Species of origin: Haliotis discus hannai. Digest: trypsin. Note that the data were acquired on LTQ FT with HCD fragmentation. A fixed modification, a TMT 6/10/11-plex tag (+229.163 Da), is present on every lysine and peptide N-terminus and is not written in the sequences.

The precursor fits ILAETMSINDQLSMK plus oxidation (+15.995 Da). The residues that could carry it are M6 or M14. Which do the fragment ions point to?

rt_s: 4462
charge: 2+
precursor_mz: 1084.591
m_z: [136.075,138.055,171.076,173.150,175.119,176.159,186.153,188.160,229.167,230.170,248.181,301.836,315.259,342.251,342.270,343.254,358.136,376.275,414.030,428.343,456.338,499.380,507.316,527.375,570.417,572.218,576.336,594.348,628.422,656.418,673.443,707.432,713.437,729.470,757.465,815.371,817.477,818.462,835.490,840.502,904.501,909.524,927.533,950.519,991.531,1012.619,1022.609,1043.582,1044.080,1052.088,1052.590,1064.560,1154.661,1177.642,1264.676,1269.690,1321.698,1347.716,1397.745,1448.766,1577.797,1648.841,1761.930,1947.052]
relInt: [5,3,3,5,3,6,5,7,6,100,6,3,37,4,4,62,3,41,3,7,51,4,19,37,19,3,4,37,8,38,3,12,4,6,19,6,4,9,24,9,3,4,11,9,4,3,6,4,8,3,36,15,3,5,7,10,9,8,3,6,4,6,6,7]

There is a fit between y2 at 507.316, y3 at 594.348 and y5 at 835.490 and M6, and none between y2 at 507.316, y3 at 594.348 and y5 at 835.490 and M14. ILAETM[+15.9949]SINDQLSMK, modified at M6.

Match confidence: 99%
Peaks accounted for:
230.170 whole tag
315.259 a1
343.254 b1
358.136 int. NDQ
376.275 y1
428.343 a2
456.338 b2
499.380 a3
507.316 y2
527.375 b3
576.336 y3-H2O
594.348 y3
628.422 a4
656.418 b4
707.432 y4
729.470 a5
757.465 b5
817.477 y5-H2O
818.462 y5-NH3
835.490 y5
840.502 b6-CH4SO
904.501 b6
927.533 b7-CH4SO
950.519 y6
991.531 b7
1052.590 precursor-CH4SO^2
1064.560 y7
1154.661 b9-CH4SO
1177.642 y8
1264.676 y9
1269.690 b10-CH4SO
1347.716 y10-CH4SO
1397.745 b11-CH4SO
1448.766 y11-CH4SO
1577.797 y12-CH4SO
1648.841 y13-CH4SO
1761.930 y14-CH4SO